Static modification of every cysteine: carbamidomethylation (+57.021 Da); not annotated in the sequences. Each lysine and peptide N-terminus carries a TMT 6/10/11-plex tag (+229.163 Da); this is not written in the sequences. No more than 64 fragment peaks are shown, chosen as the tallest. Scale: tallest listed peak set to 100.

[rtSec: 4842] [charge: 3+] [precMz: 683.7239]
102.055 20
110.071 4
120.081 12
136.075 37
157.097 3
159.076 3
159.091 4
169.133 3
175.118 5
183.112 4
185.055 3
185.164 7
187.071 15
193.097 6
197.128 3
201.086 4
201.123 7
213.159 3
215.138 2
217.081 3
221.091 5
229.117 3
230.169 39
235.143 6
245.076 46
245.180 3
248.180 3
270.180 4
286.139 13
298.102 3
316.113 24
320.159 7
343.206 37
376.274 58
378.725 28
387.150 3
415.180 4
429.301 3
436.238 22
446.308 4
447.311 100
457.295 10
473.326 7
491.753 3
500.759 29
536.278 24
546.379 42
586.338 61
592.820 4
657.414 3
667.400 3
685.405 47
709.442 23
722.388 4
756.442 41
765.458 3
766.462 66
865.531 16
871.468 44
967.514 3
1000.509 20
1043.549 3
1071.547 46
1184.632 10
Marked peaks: {"376.274": "y1 +K", "447.311": "y2 +A", "546.379": "y3 +V", "709.442": "y4 +Y", "766.462": "y5 +G", "865.531": "y6 +V", "457.295": "b3 +GGL", "586.338": "b4 +E", "685.405": "b5 +V", "756.442": "b6 +A", "871.468": "b7 +D", "1000.509": "b8 +E", "1071.547": "b9 +A", "1184.632": "b10 +L", "667.400": "b5-H2O", "429.301": "a3", "657.414": "a5", "1043.549": "a9", "157.097": "int(VG)", "159.076": "int(AD-CO)", "185.164": "int(LV-CO)", "187.071": "int(AD)", "193.097": "int(GY-CO)", "201.086": "int(EA)", "201.123": "int(EV-CO)", "213.159": "int(LV)", "217.081": "int(DE-CO)", "221.091": "int(GY)", "229.117": "int(EV)", "245.076": "int(DE)", "270.180": "int(LVG)", "286.139": "int(VAD)", "298.102": "int(ADE-H2O)", "316.113": "int(ADE)", "320.159": "int(VGY)", "387.150": "int(ADEA)", "415.180": "int(EVAD)", "102.055": "immonium E", "136.075": "immonium Y", "230.169": "cleaved tag"}
Candidate peptides:
1. GGLEVADEALVGYVAK: secure, 99%
Chemical formula: C87[13C]8H155N19[15N]2O28
Calculated mass: 2048.1560 Da
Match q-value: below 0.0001
Protein match: Unconventional myosin-Ig (Myo1g, Q5SUA5)
Position in protein: 304-319
Observed mass: 2048.150 Da

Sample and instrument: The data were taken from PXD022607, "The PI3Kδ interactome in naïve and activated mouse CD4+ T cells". Origin (species): Mus musculus. Experimental condition: material: CD4+ T cell blasts; extract: streptavidin affinity purification; mixed: p110δ-AviTag vs control pull-down, unstimulated vs TCR-stimulated. The protease used was trypsin. Instrument = Q Exactive Plus; fragmentation = HCD.